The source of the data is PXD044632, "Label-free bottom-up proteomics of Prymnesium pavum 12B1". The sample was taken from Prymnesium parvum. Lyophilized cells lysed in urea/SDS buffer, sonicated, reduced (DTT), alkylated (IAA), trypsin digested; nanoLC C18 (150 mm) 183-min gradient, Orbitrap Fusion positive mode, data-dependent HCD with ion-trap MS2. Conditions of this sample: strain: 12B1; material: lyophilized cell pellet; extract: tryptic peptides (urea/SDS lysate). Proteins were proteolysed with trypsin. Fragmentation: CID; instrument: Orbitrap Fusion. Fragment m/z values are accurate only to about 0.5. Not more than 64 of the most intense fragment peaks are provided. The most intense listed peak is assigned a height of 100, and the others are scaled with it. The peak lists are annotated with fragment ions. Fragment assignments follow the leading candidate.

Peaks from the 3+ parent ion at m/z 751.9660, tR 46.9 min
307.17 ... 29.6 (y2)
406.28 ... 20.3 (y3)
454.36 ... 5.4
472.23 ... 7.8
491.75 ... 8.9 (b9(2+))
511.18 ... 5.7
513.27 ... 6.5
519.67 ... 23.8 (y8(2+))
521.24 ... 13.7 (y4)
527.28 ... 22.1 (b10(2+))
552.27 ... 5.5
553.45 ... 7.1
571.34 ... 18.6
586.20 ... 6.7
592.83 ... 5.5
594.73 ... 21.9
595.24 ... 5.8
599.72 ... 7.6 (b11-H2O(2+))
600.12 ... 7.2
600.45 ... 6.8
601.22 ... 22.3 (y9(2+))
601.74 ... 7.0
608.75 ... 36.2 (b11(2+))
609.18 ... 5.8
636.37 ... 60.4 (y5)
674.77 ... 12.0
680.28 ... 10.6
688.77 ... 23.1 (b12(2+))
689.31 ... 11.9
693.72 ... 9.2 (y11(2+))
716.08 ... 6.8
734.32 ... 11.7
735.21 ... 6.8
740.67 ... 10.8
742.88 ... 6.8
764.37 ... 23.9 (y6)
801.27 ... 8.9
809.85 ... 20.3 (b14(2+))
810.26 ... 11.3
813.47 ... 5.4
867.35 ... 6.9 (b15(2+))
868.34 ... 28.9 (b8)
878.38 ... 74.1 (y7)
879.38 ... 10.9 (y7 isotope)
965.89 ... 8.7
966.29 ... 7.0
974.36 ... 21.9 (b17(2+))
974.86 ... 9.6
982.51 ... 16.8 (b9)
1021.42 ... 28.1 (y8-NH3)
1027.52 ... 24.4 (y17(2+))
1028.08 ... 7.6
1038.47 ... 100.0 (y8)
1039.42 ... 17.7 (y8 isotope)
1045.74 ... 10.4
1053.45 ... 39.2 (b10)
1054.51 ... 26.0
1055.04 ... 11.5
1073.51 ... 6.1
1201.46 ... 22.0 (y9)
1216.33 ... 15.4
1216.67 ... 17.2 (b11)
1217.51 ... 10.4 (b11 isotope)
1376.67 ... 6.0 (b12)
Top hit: AEGC(cam)EHALNAYC(cam)NQDDVC(cam)K, 0.99
Mods: carbamidomethylation on C4, carbamidomethylation on C12 and carbamidomethylation on C18
Molecular formula: C89H136N28O35S3
Theoretical neutral mass: 2252.8885 Da
Precursor mass error: -5.5 ppm
Explained intensity: 69%
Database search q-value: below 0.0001
Organism: Prymnesium parvum
Measured neutral mass: 2252.876 Da
Stretches of unproven order: A1-E2, G3-L8, C18-K19